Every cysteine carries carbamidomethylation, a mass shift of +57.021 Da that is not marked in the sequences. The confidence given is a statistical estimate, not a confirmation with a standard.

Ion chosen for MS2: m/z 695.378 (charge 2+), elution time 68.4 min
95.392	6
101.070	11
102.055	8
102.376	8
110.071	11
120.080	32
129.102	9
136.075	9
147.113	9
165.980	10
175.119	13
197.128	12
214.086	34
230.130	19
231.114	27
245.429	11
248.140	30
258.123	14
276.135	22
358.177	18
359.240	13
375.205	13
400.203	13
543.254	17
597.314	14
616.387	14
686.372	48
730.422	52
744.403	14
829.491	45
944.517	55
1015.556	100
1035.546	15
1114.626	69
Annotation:
| m/z | ion |
|---|---|
| 101.070 | a1 |
| 120.080 | Imm-F |
| 175.119 | y1 |
| 248.140 | a2 |
| 258.123 | b2-18 |
| 276.135 | b2 |
| 358.177 | b3-17 |
| 359.240 | y3 |
| 375.205 | b3 |
| 543.254 | b5-18 |
| 616.387 | y6 |
| 686.372 | parent-18(2+) |
| 730.422 | y7 |
| 829.491 | y8 |
| 944.517 | y9 |
| 1015.556 | y10 |
| 1114.626 | y11 |
Interpretation: QFVADVNSAVALR (confident, 99%)
Mods: none
Chemical formula: C61H100N18O19
Theoretical neutral mass: 1388.7412 Da
Bonds covered: 8 of 12
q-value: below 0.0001
Protein: AMP-binding enzyme domain-containing protein (TGME49_310150, A0A125YU48)
Residues: 836-848

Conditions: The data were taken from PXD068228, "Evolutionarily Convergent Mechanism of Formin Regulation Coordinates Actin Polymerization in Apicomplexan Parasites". Taxonomy: Toxoplasma gondii ME49. Experimental condition: strain: ME49; extract: in-gel tryptic digest. Proteins were subjected to digestion with trypsin. Spectrometer: Orbitrap Eclipse.